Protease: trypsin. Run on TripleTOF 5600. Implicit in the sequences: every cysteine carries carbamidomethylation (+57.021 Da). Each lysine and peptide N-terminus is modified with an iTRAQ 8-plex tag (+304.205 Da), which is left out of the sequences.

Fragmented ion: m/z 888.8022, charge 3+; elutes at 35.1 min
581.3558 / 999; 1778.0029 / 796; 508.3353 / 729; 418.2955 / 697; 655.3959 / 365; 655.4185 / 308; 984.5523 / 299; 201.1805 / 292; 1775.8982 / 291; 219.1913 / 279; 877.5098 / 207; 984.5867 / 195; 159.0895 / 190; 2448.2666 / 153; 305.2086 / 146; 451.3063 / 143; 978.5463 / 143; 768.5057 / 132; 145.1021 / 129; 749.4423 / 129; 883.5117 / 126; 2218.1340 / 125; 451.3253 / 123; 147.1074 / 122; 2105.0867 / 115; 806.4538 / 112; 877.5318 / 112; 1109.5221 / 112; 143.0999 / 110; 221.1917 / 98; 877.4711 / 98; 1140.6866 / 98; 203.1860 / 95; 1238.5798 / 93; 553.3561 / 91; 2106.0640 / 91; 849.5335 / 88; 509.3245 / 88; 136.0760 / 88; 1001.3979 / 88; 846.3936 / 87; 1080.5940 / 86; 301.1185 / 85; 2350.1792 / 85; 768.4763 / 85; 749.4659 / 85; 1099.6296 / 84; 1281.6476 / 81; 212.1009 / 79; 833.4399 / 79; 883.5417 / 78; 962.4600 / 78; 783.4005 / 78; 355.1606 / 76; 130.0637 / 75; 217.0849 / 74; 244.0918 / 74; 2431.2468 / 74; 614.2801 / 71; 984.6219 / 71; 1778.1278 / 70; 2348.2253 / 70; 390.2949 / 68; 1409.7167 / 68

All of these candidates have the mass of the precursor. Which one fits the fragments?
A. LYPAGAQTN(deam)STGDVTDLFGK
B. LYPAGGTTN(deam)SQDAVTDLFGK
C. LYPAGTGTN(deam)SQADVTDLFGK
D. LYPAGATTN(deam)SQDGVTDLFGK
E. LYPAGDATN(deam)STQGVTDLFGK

(D)
Matched b and y ions stand at 11 for A, 9 for B, 9 for C, 13 for D and 9 for E.

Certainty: fairly high
Labelled peaks: 581.36 = b2+, 508.34 = y2+, 418.30 = b1+, 655.42 = y3+, 984.55 = y6+, 877.51 = b6+, 305.21 = tag ion, 978.55 = b7+, 768.51 = y4+, 749.44 = b4+, 883.51 = y5+, 451.33 = y1+, 806.45 = b5+, 553.36 = a2+, 136.08 = immonium Y, 1281.65 = b10+, 244.09 = int(QD), 390.29 = a1+, 1409.72 = b11+